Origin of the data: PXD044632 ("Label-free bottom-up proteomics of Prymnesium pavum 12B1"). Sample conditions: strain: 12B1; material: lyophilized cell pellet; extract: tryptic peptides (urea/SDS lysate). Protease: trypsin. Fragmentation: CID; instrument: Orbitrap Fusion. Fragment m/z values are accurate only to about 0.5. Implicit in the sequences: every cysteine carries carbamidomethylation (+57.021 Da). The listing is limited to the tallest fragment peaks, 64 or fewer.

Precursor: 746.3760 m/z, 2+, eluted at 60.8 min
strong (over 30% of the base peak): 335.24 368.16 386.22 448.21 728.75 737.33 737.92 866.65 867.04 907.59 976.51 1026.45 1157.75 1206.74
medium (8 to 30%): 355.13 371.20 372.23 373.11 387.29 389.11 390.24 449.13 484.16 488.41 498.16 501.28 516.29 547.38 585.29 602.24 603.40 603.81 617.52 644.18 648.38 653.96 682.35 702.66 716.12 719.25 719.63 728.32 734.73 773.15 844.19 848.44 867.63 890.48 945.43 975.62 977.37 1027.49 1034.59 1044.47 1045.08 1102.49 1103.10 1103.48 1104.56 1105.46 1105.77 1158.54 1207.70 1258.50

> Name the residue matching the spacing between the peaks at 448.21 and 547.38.
Measured gap 99.17 versus residue mass 99.07: a match to valine (V).

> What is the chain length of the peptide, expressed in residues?
Residue count: 14.

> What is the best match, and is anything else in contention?
ADVTEQEATVLTSK
Confidence in the match: 0.99

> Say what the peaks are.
[(448.21, "y4"), (976.51, "y9"), (335.24, "y3"), (737.33, "p-H2O++"), (1206.74, "y11"), (1157.75, "b11"), (1026.45, "b10-H2O"), (1105.46, "y10"), (516.29, "b5"), (648.38, "y6"), (719.63, "y7"), (498.16, "b5-H2O"), (848.44, "y8"), (977.37, "y9 isotope"), (547.38, "y5"), (603.81, "y11++"), (1044.47, "b10"), (1207.70, "y11 isotope"), (945.43, "b9"), (449.13, "y4 isotope"), (644.18, "b6"), (1258.50, "b12")]